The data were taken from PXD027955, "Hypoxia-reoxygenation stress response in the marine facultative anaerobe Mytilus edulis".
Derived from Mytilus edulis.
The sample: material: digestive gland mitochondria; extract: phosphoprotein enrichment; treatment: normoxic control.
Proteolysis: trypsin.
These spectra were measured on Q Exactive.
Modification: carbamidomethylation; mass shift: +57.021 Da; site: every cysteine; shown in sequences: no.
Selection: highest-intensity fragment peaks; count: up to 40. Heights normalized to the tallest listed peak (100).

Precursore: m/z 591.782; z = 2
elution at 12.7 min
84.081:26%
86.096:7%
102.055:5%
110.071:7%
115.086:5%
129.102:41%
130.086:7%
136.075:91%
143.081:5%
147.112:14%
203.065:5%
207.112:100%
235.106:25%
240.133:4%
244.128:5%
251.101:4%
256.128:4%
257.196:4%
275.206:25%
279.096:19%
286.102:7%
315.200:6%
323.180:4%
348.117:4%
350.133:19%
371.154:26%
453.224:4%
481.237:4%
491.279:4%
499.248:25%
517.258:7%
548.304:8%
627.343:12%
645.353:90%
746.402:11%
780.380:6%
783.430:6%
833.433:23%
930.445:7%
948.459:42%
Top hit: AYDSTPGTDKK
ID confidence: 0.90
Share of listed intensity explained: 89% | Cleavages seen: 8 of 10 | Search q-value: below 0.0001 | Taxon: Mytilus edulis
Peak identities: 147.11 (y1+); 275.21 (y2+); 491.28 (y4+); 548.30 (y5+); 645.35 (y6+); 323.18 (y6++); 746.40 (y7+); 833.43 (y8+); 948.46 (y9+); 235.11 (b2+); 350.13 (b3+); 129.10 (y1-H2O+); 130.09 (y1-NH3+); 257.20 (y2-H2O+); 627.34 (y6-H2O+); 930.45 (y9-H2O+); 207.11 (a2+); 203.07 (DS internal); 244.13 (DK internal); 251.10 (YD-CO internal); 256.13 (TPG internal); 279.10 (YD internal); 371.15 (PGTD internal); 499.25 (PGTDK internal); 84.08 (immonium K-NH3); 136.08 (immonium Y)